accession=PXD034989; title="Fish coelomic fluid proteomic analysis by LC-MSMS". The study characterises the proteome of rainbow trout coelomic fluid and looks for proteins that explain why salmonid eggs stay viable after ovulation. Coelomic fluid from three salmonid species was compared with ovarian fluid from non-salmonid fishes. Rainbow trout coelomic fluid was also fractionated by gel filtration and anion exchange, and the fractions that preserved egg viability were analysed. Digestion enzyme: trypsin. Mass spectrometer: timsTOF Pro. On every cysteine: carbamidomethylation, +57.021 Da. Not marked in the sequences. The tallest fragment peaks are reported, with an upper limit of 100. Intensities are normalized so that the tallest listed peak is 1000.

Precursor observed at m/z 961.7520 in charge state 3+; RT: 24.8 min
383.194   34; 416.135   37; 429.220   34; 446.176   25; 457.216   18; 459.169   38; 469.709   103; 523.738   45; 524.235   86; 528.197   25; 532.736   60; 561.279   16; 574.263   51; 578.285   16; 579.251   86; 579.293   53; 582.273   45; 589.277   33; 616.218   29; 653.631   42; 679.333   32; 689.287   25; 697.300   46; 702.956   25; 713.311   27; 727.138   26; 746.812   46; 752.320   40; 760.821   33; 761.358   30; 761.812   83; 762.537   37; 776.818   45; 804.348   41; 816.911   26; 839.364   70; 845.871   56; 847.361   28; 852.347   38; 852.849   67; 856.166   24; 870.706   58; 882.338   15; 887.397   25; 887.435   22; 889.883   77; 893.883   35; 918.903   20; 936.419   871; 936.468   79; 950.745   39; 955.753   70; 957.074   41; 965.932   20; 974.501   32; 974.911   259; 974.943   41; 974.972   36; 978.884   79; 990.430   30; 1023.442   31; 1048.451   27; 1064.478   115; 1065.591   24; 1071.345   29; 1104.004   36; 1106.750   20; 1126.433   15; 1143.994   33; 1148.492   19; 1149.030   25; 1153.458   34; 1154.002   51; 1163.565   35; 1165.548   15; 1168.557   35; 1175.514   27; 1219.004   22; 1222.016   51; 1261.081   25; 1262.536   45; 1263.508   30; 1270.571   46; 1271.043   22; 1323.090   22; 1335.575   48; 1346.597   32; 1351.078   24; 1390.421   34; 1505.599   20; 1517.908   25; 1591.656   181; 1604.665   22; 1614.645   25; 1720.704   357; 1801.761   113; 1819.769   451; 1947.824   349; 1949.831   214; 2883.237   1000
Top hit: TNPEHPQTADGNEEAEVQPCTSQSTR, 90%
Modified residues: only the fixed ones | Chemical formula: C114H179N37O49S | Calculated mass: 2882.2373 Da | Precursor error: -1.1 ppm | Cleavages seen: 12 of 25 | Protein match: H-2 class I histocompatibility antigen, Q9 alpha chain-like (LOC109062694, A0A9R0AKB3) | Protein positions: 288-313 | Measured neutral mass: 2882.234 Da | Residues the ladder does not order: T1-H5, P6-Q7, T8-G11, S22-R26
Annotated peaks: internal EEAE at 459.169, y9-H2O^2+ at 523.738, y9-NH3^2+ at 524.235, y9^2+ at 532.736, y5 at 578.285, b5 at 579.251, y10^2+ at 582.273, y6 at 679.333, b14^2+ at 760.821, b7 at 804.348, y7 at 839.364, b16-NH3^2+ at 852.347, b16-NH3^2+ 13C at 852.849, b8-H2O at 887.397, y8 at 936.419, precursor-H2O^3+ at 955.753, y9 at 1064.478, y21-H2O^2+ at 1143.994, b11 at 1148.492, b12 at 1262.536, y12-NH3 at 1346.597, b15 at 1591.656, y14-NH3 at 1604.665, b16 at 1720.704, b17-H2O at 1801.761, b17 at 1819.769, b18 at 1947.824, precursor at 2883.237